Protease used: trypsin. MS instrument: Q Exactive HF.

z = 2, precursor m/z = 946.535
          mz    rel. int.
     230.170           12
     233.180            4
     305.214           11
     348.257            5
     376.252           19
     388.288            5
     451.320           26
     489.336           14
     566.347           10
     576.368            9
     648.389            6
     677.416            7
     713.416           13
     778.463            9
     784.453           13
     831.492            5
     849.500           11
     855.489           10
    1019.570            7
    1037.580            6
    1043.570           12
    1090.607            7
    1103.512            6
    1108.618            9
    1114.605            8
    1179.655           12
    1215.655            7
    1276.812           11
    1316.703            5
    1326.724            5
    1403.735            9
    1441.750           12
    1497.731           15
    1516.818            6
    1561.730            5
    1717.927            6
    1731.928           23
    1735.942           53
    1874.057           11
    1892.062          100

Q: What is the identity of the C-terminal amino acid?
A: It is lysine (K).

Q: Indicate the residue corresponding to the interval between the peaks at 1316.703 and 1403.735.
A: With a residue mass of 87.032, serine (S) matches the gap of 87.032.

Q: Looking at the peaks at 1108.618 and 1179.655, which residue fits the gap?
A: gap=71.037; residue=alanine (A); residue mass=71.037

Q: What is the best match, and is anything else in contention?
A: (tmtpro)-ALSTTASTAAFDK(tmtpro) 99%

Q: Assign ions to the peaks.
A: 1892.062: precursor | 451.320: y1 | 376.252: b1 | 489.336: b2 | 784.453: y4 | 713.416: y3 | 1179.655: b10 | 1441.750: b12 | 1043.570: y7 | 849.500: b6 | 305.214: intact tag | 566.347: y2 | 855.489: y5 | 778.463: b5 | 1108.618: b9 | 576.368: b3 | 1403.735: y11 | 1114.605: y8 | 677.416: b4 | 1215.655: y9 | 1090.607: b9-18 | 1019.570: b8-18 | 1516.818: y12 | 1037.580: b8 | 348.257: a1 | 1316.703: y10 | 1326.724: b11 | 831.492: b6-18

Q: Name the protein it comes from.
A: Selenocysteine-specific elongation factor (Eefsec, A0A8I6AN39), residues 26 to 38.

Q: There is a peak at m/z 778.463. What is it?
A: The m/z 778.463 peak is b5, meaning the first 5 residues (ALSTT), charge 1+.

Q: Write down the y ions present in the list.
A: y1, y2, y3, y4, y5, y7, y8, y9, y10, y11 and y12.